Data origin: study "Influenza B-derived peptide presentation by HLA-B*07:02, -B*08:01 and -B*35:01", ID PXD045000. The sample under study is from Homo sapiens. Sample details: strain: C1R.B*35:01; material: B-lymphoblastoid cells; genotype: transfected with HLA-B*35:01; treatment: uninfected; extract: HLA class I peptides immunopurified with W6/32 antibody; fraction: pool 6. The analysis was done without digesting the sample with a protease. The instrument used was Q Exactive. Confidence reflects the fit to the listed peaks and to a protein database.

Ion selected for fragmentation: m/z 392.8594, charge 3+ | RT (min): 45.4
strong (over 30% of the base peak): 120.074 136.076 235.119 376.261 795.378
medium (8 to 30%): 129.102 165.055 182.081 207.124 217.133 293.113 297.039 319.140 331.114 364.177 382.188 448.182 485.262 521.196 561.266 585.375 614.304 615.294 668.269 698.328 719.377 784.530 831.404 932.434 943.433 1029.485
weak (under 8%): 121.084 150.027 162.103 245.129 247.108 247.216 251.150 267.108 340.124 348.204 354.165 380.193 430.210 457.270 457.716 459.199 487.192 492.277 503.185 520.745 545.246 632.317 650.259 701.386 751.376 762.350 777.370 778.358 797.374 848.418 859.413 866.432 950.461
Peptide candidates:
  FPHPHIHEY, confident
Modified residues: none
Monoisotopic mass: 1175.5512 Da
Precursor error: +4.4 ppm
Matched intensity: 37%
Bonds covered: 8 of 8
Identified fragments:
ion	m/z
y6	795.378
imm Y	136.076
y3	448.182
b3-H2O	364.177
a2	217.133
internal PHIHE	614.304
y2-H2O	293.113
internal HPHI	485.262
y1	182.081
y8	1029.485
y4	561.266
y7	932.434
internal PHPHIH	719.377
b3	382.188
y5	698.328
b2	245.129
y6-H2O	777.370
internal PHI	348.204
b7	866.432
internal IHE	380.193
y7-H2O 2+	457.716
Probably co-isolated: HPFKFSDHY, charge 3, m/z 393.19; its peaks: b2 235.119, y2 319.140, y4 521.196, y5 668.269, b7 859.413, y7 943.433